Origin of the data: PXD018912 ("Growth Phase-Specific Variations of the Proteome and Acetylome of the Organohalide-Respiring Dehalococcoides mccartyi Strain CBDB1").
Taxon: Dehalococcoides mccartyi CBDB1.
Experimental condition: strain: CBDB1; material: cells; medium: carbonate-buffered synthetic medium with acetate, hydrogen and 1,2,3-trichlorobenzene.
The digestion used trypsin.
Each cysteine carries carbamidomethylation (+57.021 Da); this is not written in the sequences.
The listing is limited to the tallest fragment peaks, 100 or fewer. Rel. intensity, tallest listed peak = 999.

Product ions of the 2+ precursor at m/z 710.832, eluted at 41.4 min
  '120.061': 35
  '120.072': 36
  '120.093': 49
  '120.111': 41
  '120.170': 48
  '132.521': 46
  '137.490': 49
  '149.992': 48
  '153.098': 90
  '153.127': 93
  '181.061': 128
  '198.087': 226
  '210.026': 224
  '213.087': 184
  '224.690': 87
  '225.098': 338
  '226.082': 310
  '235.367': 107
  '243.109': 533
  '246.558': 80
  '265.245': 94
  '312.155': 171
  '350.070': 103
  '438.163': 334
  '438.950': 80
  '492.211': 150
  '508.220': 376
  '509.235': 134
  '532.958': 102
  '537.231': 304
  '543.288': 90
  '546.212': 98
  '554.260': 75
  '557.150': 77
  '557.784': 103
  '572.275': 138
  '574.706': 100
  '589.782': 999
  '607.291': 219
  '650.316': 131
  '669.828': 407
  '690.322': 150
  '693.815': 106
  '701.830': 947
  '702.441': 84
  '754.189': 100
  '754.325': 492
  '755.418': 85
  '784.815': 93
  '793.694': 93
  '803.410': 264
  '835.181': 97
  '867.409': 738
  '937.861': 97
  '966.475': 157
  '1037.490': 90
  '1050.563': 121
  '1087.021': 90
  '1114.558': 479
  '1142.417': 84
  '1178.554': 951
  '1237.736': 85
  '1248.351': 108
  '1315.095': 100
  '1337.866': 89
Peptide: QNPDVIM(ox)VGEM(ox)R
Posterior probability: 99%
Alternative assignments: none
Elemental formula: C57H97N17O21S2
Backbone bonds with an ion: 6 of 11
From protein: Twitching mobility protein (pilT, A0A916NVR1)
Protein positions: 196-207
Protein's organism: Dehalococcoides mccartyi
Neutral mass: 1419.649 Da
What each peak is:
- y10^2, 589.782
- y10, 1178.554
- prec-H2O^2, 701.830
- y7, 867.409
- b2, 243.109
- y6, 754.325
- y10-CH4SO, 1114.558
- y4, 508.220
- b2-H2O, 225.098
- b4-NH3, 438.163
- b2-NH3, 226.082
- b5-NH3, 537.231
- y7-CH4SO, 803.410
- y5, 607.291
- int(PD), 213.087
- int(PDV), 312.155
- y8, 966.475
- y6-CH4SO, 690.322
- int(PDVIM(ox)), 572.275
- b6-NH3, 650.316
- y10-CH4SO^2, 557.784
- y5-CH4SO, 543.288
- b5, 554.260